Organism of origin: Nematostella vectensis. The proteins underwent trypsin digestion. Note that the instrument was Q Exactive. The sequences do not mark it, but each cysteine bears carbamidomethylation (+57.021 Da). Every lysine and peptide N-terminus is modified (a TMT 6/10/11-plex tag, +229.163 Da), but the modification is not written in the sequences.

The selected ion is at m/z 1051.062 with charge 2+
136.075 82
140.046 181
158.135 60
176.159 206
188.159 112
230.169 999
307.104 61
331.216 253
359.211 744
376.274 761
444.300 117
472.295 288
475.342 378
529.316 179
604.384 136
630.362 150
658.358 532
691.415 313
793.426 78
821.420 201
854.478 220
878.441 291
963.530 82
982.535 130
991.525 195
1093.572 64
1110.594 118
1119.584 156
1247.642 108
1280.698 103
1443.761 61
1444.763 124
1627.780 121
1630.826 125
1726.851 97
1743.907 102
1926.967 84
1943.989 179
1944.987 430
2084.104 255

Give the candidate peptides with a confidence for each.
  ELGEYGLQQYSEVK [0.99]

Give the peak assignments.
376.274 y1, 475.342 y2, 604.384 y3, 691.415 y4, 854.478 y5, 982.535 y6, 1110.594 y7, 1280.698 y9, 1443.761 y10, 359.211 b1, 472.295 b2, 529.316 b3, 658.358 b4, 821.420 b5, 878.441 b6, 991.525 b7, 1119.584 b8, 1247.642 b9, 1093.572 y7-NH3, 331.216 a1, 444.300 a2, 630.362 a4, 793.426 a5, 963.530 a7, 136.075 imm Y, 230.169 tag ion

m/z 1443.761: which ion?
It is y10 at m/z 1443.761: the last 10 residues (YGLQQYSEVK), charge 1+.